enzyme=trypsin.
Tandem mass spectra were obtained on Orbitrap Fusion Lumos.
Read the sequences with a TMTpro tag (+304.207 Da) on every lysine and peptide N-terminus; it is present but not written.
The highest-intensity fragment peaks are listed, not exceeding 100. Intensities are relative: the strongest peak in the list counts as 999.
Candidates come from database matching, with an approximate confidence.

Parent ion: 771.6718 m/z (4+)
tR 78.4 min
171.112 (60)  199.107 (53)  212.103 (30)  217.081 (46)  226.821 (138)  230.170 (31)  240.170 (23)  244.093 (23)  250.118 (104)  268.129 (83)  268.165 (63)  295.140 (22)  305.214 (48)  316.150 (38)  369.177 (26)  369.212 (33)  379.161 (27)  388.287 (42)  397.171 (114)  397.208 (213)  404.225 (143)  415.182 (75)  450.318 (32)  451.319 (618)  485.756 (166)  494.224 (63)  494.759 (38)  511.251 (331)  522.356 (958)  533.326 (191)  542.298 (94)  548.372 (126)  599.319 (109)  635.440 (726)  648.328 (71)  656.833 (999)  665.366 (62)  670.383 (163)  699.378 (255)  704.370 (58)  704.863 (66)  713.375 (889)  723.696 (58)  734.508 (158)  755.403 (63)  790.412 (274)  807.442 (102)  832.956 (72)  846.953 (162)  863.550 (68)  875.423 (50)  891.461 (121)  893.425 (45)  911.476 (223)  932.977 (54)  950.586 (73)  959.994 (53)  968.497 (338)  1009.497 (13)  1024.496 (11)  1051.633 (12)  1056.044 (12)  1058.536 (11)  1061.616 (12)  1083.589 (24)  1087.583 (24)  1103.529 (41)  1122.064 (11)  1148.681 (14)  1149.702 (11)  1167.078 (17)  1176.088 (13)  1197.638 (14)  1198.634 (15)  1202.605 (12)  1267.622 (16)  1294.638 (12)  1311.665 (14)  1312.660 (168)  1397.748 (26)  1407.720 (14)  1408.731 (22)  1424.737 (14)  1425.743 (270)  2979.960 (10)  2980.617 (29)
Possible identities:
#1 LDHHYLNDIPGLENPTSEVLAK (0.99)
Chemical formula: C126[13C]14H221N31[15N]4O42
Explained intensity: 80%
Order not shown by the fragments: L1-D2, P10-G11
Ions assigned:
internal GL	171.112
internal PT	199.107
internal NP	212.103
internal SE	217.081
internal EN	244.093
internal IPG	268.165
intact tag	305.214
internal SEV	316.150
internal PGLE	397.208
b4^2	404.225
internal PTSE	415.182
y1	451.319
b5^2	485.756
internal PGLEN	511.251
y2	522.356
b2	533.326
b6^2	542.298
b7^2	599.319
y3	635.440
b8^2	656.833
b3	670.383
b9-H2O^2	704.370
b9-NH3^2	704.863
b9^2	713.375
y4	734.508
b11^2	790.412
b4	807.442
b12^2	846.953
y5	863.550
b13^2	911.476
y6	950.586
b14^2	968.497
y7	1051.633
b16-H2O^2	1058.536
b6	1083.589
y8	1148.681
b18-NH3^2	1167.078
b7	1197.638
y19-H2O^2	1198.634
b8-H2O	1294.638
b8	1312.660
a9	1397.748
b9-H2O	1407.720
b9-H2O M+1	1408.731
b9	1425.743